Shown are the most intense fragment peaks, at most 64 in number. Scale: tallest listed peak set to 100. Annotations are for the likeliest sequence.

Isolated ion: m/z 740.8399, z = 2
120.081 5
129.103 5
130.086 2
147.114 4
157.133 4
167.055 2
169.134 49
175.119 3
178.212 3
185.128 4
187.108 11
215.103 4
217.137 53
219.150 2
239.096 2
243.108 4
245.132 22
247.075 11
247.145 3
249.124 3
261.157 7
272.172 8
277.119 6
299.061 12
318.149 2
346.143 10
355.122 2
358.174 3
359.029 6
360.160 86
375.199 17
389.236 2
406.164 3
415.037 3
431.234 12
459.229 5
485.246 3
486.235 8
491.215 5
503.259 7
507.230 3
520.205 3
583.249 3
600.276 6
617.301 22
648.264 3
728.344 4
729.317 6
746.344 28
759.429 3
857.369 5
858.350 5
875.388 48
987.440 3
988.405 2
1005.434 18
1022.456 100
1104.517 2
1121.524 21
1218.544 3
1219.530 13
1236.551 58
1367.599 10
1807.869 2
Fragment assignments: 120.081 is imm(F); 129.103 is y(1)-H2O; 130.086 is y(1)-NH3; 147.114 is y(1); 187.108 is int DV-CO; 215.103 is int DV; 217.137 is a(2); 219.150 is int VF-CO; 243.108 is int NQ; 245.132 is b(2); 247.075 is int MD; 247.145 is int VF; 249.124 is int FE-CO; 261.157 is y(2); 277.119 is int FE; 346.143 is int MDV; 358.174 is y(3)-NH3; 360.160 is b(3); 375.199 is y(3); 406.164 is int FEE; 431.234 is a(4); 459.229 is b(4); 485.246 is y(4)-H2O; 486.235 is y(4)-NH3; 491.215 is int DVFE; 503.259 is y(4); 520.205 is int FEEN; 600.276 is y(5)-NH3; 617.301 is y(5); 729.317 is y(6)-NH3; 746.344 is y(6); 857.369 is y(7)-H2O; 875.388 is y(7); 1005.434 is y(8)-NH3; 1022.456 is y(8); 1121.524 is y(9); 1218.544 is y(10)-H2O; 1219.530 is y(10)-NH3; 1236.551 is y(10); 1367.599 is y(11)
Best match: LMDVFEENQNNK
ID confidence: almost certain, 99%
PTMs: none
Formula: C62H97N17O23S
Calculated mass: 1479.6664 Da
Matched intensity: 83%
Cleavages seen: 11 of 11
Observed mass: 1479.665 Da
Residues the ladder does not order: none

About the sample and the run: Species in the dataset: Spodoptera frugiperda and Trichoplusia ni. Digestion protease: trypsin. Note that fragments of known charge are reported as if singly charged.